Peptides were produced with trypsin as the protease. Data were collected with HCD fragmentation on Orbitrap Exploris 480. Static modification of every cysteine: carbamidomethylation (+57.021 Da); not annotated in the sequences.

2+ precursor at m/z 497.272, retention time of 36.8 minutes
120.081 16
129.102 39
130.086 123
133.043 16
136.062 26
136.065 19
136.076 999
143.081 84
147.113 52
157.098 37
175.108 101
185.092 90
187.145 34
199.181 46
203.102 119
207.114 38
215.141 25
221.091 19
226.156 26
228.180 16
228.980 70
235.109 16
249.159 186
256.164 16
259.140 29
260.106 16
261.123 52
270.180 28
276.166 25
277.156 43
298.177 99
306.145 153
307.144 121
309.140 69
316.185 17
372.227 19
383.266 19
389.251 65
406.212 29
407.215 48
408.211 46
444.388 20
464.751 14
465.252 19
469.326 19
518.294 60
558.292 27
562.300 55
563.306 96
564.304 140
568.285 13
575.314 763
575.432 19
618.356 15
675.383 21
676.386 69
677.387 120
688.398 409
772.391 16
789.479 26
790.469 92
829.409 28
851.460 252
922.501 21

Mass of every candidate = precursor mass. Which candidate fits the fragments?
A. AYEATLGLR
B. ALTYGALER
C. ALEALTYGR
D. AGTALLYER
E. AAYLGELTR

E, which is AAYLGELTR. For the b and y ions, the match counts are 2 for A, 1 for B, 1 for C, 1 for D and 9 for E.

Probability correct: 0.99
Peaks accounted for: 276.166 = y_2, 389.251 = y_3, 518.294 = y_4, 575.314 = y_5, 688.398 = y_6, 851.460 = y_7, 922.501 = y_8, 143.081 = b_2, 306.145 = b_3, 259.140 = y_2-NH3, 372.227 = y_3-NH3, 558.292 = y_5-NH3, 187.145 = int(LT-CO), 207.114 = int(AY-CO), 215.141 = int(LT), 235.109 = int(AY), 249.159 = int(YL-CO), 277.156 = int(YL), 136.076 = imm Y